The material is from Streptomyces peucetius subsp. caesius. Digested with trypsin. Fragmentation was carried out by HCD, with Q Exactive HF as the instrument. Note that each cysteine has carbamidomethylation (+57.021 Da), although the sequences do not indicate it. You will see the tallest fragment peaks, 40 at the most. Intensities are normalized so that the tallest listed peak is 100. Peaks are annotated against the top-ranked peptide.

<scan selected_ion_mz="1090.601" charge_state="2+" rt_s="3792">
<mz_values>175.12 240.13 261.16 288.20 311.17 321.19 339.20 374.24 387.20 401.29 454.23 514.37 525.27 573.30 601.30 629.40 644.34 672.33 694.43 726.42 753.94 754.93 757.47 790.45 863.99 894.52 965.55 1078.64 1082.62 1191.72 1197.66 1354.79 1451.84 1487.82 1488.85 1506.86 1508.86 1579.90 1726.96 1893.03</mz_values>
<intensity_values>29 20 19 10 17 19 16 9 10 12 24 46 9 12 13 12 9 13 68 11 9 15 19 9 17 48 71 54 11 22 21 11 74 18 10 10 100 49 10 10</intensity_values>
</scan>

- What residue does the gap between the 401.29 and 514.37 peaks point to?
  Gap of 113.08 observed, consistent with residue mass 113.08 for leucine or isoleucine (L/I).

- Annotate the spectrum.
  y1: 175.12
b2: 240.13
y2: 288.20
b3-H2O: 321.19
b3: 339.20
y3: 401.29
b4: 454.23
y4: 514.37
a5: 573.30
b5: 601.30
y5: 629.40
a6: 644.34
b6: 672.33
y12²⁺: 726.42
y13²⁺: 754.93
y14²⁺: 790.45
y15²⁺: 863.99
y7: 894.52
y8: 965.55
y9: 1078.64
y10: 1191.72
y11: 1354.79
y12: 1451.84
y13: 1508.86
y14: 1579.90
y15: 1726.96

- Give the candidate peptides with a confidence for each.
  (pyro)-QKVDFAGPYLLAHQDLLIR
Confidence: confident, 99%
Close rivals: nothing close

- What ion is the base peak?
  It is y13 at m/z 1508.86: the last 13 residues (GPYLLAHQDLLIR), charge 1+.

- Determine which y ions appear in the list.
  y1, y2, y3, y4, y5, y7, y8, y9, y10, y11, y12, y13, y14 and y15.

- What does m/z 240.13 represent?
  Peak m/z 240.13 -> b2: the first 2 residues (QK), charge 1+.